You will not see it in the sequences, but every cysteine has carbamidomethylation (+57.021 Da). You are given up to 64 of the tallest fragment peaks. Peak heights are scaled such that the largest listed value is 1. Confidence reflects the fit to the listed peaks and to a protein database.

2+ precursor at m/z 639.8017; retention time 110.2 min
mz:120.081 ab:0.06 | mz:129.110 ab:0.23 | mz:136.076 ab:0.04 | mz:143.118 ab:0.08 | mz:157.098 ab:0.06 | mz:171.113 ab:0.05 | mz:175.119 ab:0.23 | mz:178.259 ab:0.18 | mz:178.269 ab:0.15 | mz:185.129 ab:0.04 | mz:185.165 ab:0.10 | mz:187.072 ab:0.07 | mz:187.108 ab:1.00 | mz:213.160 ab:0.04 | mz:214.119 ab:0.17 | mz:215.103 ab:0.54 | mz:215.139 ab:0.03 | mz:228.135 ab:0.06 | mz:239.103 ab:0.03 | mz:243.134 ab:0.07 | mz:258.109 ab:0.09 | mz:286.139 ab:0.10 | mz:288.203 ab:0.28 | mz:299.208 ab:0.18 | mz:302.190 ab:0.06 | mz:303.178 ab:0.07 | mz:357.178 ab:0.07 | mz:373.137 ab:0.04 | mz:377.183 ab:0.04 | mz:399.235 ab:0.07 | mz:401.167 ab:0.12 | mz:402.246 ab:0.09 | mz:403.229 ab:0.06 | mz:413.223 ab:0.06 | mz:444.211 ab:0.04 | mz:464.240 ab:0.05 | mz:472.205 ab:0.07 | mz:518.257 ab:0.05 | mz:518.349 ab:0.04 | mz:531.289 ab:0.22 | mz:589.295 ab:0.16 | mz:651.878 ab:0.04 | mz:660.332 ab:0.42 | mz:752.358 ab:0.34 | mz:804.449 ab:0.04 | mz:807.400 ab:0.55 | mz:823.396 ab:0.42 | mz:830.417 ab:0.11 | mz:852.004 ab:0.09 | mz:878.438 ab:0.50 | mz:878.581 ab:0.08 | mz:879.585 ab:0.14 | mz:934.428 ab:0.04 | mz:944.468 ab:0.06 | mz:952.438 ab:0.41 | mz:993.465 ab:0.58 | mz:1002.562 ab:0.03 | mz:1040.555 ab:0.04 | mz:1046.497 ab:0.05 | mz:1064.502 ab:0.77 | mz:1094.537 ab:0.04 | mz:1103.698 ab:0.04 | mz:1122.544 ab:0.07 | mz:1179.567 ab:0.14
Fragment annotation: {"y1 +R": 175.119, "y2 +Q": 303.178, "y3 +V": 402.246, "y4 +E": 531.289, "y5 +E": 660.332, "y6 +F": 807.400, "y7 +A": 878.438, "y8 +D": 993.465, "y9 +A": 1064.502, "b2 +DV": 215.103, "b3 +A": 286.139, "b4 +D": 401.167, "b5 +A": 472.205, "y9-H2O": 1046.497, "a2": 187.108, "a5": 444.211, "int VA-CO": 143.118, "int VA": 171.113, "int AD": 187.072, "int VQ": 228.135, "int ADA": 258.109, "int EVQ": 357.178, "immonium F": 120.081}
Top candidate: DVADAFEEVQR - firm, 99%
Theoretical neutral mass: 1277.5888 Da
Precursor mass error: +0.0 ppm
Intensity explained: 57%
Backbone bonds with an ion: 9 of 10
From protein: Protein HflK (hflK, Q2K6H0)
Precursor neutral mass: 1277.589 Da
Residues whose order the peaks leave open: D1-V2
Probably mixed in: VGGLEAYADDIR (2+), giving b2 157.098, b3 214.119, y2 288.203, y3 403.229, y4 518.257, y5 589.295, y6 752.358, y7 823.396, y8 952.438, y10 1122.544, y11 1179.567

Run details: The sample under study is from Rhizobium etli CFN 42. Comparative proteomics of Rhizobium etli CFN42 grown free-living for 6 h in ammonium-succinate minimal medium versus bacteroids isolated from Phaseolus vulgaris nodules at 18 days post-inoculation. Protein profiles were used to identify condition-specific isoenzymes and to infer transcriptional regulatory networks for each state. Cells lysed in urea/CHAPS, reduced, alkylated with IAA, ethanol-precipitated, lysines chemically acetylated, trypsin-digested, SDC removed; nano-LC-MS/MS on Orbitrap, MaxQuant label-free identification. The sample: strain: CFN42; material: free-living cells; setting: free-living culture; time: 6 h growth; medium: minimal medium with ammonium chloride and succinate. Proteins were cut into peptides with trypsin. Note that the data were acquired on LTQ with HCD fragmentation.